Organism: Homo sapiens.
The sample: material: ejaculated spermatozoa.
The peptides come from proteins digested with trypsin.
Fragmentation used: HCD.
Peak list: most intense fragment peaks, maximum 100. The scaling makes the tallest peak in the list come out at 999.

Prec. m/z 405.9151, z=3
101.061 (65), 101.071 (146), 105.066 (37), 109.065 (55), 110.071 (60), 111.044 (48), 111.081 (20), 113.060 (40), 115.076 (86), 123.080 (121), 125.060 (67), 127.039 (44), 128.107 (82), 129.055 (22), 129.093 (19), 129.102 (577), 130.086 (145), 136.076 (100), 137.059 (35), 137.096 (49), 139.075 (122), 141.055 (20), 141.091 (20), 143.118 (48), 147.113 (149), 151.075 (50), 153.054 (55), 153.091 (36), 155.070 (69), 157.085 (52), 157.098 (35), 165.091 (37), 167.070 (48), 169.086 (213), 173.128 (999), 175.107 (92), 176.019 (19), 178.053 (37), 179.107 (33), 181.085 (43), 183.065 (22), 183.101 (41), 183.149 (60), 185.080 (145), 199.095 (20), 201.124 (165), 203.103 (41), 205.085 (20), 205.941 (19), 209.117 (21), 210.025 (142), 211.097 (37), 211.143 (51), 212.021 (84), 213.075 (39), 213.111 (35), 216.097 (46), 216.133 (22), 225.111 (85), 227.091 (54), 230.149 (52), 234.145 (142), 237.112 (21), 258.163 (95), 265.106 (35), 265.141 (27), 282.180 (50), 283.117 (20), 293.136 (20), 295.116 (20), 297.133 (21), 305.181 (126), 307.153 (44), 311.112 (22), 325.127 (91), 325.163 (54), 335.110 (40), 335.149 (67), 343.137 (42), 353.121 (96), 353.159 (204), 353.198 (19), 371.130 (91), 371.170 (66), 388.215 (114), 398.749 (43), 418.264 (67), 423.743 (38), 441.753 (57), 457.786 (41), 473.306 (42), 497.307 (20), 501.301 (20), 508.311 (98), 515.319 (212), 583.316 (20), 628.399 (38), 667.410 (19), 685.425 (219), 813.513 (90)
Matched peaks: 147.113 y1; 234.145 y2; 305.181 y3; 418.264 y4; 515.319 y5; 258.163 y5²⁺; 628.399 y6; 685.425 y7; 813.513 y8; 457.786 y9²⁺; 508.311 y10²⁺; 201.124 b2; 129.102 y1-H2O; 130.086 y1-NH3; 216.133 y2-H2O; 109.065 y2-NH3²⁺; 497.307 y5-H2O; 667.410 y7-H2O; 398.749 y8-NH3²⁺; 173.128 a2; 282.180 internal PLA
Best hit: TVTTKGLPLASK (very strong)
PTMs: none
Molecular formula: C54H98N14O17
Share of listed intensity explained: 44%
Bonds covered: 10 of 11
Protein's organism: Homo sapiens
Neutral mass: 1214.723 Da